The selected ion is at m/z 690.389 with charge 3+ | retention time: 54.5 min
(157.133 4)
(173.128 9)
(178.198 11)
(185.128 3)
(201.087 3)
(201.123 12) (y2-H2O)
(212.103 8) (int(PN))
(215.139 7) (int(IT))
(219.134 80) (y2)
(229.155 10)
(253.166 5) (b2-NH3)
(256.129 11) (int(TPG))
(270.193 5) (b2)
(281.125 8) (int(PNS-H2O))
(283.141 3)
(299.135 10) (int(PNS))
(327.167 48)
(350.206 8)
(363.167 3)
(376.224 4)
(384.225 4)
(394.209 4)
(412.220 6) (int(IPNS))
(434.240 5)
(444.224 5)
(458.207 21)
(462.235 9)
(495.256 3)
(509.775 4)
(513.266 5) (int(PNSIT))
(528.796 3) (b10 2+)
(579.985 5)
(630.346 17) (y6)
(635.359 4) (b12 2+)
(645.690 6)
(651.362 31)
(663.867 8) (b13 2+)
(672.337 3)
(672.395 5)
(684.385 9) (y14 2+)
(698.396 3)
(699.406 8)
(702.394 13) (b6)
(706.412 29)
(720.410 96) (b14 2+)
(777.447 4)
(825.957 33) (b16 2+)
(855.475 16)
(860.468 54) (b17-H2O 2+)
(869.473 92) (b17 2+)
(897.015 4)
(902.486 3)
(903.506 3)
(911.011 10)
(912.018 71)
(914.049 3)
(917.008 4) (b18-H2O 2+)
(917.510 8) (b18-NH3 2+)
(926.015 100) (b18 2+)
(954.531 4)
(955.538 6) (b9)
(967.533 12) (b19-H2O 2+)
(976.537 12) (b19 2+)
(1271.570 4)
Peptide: LRPFSTPGVTGRGIPNSITV (prob. 99%)
PTMs: none
Molecular formula: C92H153N27O27
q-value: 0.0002
Stretches of unproven order: L1-R2, P3-T6, P7-V9, G11-R12, P15-N16

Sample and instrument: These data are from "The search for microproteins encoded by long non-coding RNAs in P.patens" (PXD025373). Sample origin: Physcomitrium patens. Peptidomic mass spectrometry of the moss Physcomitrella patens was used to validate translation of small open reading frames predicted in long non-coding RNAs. Endogenous peptide extraction as described previously; LC-MS/MS on a Q Exactive HF. The sample: material: gametophore; extract: endogenous peptides. Peptides analyzed as is, no protease digest. Which instrument and fragmentation? Q Exactive HF and HCD.